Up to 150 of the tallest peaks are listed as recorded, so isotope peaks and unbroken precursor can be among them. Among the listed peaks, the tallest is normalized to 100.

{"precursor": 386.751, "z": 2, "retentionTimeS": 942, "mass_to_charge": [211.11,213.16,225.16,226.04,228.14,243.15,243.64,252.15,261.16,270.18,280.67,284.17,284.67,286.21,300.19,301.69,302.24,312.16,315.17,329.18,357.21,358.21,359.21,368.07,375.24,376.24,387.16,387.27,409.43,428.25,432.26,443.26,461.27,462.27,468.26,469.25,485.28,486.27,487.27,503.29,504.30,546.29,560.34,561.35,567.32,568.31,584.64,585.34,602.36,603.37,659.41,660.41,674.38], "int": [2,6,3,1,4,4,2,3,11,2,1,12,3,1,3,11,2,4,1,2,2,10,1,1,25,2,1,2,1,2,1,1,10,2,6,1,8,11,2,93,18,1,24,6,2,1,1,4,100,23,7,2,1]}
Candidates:
#1 LVVK[Lactyl]GGK (tentative)
Measured neutral mass: 771.487 Da
Assigned peaks: y5 560.34, y3 261.16, y4 461.27, y6 659.41, b2 213.16, y5 isotope 561.35, y3-H2O 243.15, y6 isotope 660.41, y4 isotope 462.27, y4-H2O 443.26, y5++ 280.67

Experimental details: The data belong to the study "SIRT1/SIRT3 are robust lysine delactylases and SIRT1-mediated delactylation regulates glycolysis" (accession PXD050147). In terms of species, the sample is from Homo sapiens. The study asks whether the sirtuins SIRT1 and SIRT3 remove lysine lactylation (Kla) and which proteins they target. Proteins from wild-type, SIRT1 knockout and SIRT3 knockout HepG2 cells were digested, and lactylated or acetylated peptides were enriched with pan-specific antibodies and quantified. Sample details: strain: HepG2; material: cells; health: hepatoblastoma; genotype: wild type; extract: lysine lactylation peptide enrichment (pan anti-Kla). Proteins were subjected to digestion with trypsin. Acquisition details: instrument Q Exactive HF, fragmentation HCD.